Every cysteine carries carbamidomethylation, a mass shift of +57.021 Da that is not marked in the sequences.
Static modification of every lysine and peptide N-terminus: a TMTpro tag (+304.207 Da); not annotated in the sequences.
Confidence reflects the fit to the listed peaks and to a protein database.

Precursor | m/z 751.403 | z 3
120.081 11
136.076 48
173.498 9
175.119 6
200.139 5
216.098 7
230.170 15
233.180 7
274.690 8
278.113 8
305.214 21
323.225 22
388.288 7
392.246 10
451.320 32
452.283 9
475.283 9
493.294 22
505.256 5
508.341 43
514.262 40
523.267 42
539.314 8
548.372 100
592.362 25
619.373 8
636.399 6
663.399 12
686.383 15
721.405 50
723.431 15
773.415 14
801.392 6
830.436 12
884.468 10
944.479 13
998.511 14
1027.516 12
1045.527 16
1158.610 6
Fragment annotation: 451.320 is y1, 548.372 is y2, 274.690 is y2++, 663.399 is y3, 452.283 is b1, 539.314 is b2, 686.383 is b3, 773.415 is b4, 830.436 is b5, 944.479 is b6, 1045.527 is b7, 1158.610 is b8, 1027.516 is b7-H2O, 120.081 is immonium F, 305.214 is tag ion
Possible peptides:
1. FSFSGNTLVSSSADPK [99%]
Intensity explained: 40%
Bonds covered: 11 of 15
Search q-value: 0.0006
Precursor neutral mass: 2251.187 Da

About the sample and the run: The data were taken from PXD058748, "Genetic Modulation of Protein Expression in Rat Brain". Sampled organism(s): Rattus norvegicus. Recorded for this sample: material: whole brain. Protease for the digest: trypsin. Tandem mass spectra were obtained on Orbitrap Fusion by means of HCD fragmentation.